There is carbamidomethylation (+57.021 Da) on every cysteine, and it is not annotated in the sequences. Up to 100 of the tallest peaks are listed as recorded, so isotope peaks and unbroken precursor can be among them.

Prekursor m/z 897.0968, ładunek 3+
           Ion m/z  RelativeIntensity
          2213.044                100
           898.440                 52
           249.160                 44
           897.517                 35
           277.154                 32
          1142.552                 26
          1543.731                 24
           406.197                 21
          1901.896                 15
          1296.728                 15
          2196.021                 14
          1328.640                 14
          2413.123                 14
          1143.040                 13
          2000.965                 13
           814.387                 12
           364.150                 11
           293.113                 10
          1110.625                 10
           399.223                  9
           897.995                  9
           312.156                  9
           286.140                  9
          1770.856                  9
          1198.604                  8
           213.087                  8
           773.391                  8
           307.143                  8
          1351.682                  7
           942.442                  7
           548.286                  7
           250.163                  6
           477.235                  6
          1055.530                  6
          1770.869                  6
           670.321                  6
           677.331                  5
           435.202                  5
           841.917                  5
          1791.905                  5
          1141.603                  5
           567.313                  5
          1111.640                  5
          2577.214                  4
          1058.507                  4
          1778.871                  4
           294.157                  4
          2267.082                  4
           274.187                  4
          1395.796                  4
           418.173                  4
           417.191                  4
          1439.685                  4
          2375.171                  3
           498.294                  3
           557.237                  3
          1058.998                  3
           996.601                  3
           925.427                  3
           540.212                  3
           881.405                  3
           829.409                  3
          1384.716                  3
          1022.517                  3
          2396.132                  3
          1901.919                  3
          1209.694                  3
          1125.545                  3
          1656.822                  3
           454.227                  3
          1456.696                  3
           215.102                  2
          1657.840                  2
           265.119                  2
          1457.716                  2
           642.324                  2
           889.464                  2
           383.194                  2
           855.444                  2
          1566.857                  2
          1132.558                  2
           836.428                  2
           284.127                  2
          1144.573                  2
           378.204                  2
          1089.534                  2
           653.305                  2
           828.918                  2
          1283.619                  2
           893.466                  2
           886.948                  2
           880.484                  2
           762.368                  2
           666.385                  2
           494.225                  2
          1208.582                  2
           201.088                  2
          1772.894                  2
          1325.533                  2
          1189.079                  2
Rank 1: IYEAPDVMNLSQWSLQHEIQCK (confident, 99%)
Formula: C118H181N31O37S2 | Mass error: +0.4 ppm | Share of listed intensity explained: 60% | Cleavages seen: 19 of 21 | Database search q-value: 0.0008 | Protein match: SEH1L (NEMVEDRAFT_v1g135849, A7SWT9) | Protein positions: 141-162 | Taxon: Nematostella vectensis | Observed mass: 2688.269 Da
Fragment assignments:
internal-EA	201.088
internal-PD	213.087
internal-DV	215.102
a2	249.160
a2 13C	250.163
internal-YE-CO	265.119
b2	277.154
internal-YE	293.113
y2	307.143
internal-PDV	312.156
internal-YEA	364.150
a3	378.204
internal-APDV	383.194
b3	406.197
y3-H2O	417.191
y3-NH3	418.173
y3	435.202
b4	477.235
y4	548.286
internal-PDVMN	557.237
internal-PDVMNL	670.321
y5	677.331
y6	814.387
y13(2+)	828.918
y7-NH3	925.427
y7	942.442
y8	1055.530
y17(2+)	1058.507
y9-NH3	1125.545
y9	1142.552
y10	1328.640
y11-NH3	1439.685
y11	1456.696
y12	1543.731
y13	1656.822
y14	1770.856
y15	1901.896
y16	2000.965
y18-NH3	2196.021
y18	2213.044
y20	2413.123

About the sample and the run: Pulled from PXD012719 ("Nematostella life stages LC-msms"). Species sampled: Nematostella vectensis. enzyme=trypsin. The instrument used was Q Exactive. Processing: isotope clusters collapsed and converted to charge 1; other peaks left as measured.